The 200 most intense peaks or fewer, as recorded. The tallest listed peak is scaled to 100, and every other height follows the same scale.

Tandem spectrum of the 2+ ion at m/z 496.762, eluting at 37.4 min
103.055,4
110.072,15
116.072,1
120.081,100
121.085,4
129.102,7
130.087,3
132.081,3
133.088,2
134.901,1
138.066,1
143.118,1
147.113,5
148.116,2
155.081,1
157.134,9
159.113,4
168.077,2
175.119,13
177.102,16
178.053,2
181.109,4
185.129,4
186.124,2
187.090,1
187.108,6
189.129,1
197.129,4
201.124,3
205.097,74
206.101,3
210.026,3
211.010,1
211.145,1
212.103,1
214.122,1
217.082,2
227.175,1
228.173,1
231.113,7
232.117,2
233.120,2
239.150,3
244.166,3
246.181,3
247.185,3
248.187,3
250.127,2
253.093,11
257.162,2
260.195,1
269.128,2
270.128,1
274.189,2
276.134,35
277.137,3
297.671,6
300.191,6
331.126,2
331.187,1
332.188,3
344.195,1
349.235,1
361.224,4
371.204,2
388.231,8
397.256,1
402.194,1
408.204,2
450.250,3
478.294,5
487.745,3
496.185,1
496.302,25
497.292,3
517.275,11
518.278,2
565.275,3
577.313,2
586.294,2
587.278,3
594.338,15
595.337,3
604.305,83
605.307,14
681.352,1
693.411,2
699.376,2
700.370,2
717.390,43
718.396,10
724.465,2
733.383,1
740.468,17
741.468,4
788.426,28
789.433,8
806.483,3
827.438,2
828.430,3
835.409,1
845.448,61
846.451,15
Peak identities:
y1: 175.119
y2: 274.189
y3: 388.231
y4: 517.275
y5: 604.305
y6: 717.390
y7: 788.426
y8: 845.448
b2: 205.097
b3: 276.134
y2-NH3: 257.162
y5-H2O: 586.294
y6-H2O: 699.376
y8-H2O: 827.438
b4-H2O: 371.204
b6-H2O: 587.278
a2: 177.102
int(AL-CO): 157.134
int(AL): 185.129
int(LS): 201.124
int(SE): 217.082
int(SEN): 331.126
immonium F: 120.081
immonium F iso1: 121.085
b2 iso1: 206.101
b3 iso1: 277.137
y4 iso1: 518.278
y5 iso1: 605.307
y6 iso1: 718.396
y7 iso1: 789.433
y8 iso1: 846.451
Best hit: FGALSENVR (99%)
PTMs: none
Molecular formula: C43H69N13O14
Theoretical neutral mass: 991.5087 Da
Bond coverage: 8 of 8
Stretches of unproven order: none

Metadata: Digestion: trypsin. Recorded with HCD fragmentation (instrument: Q Exactive).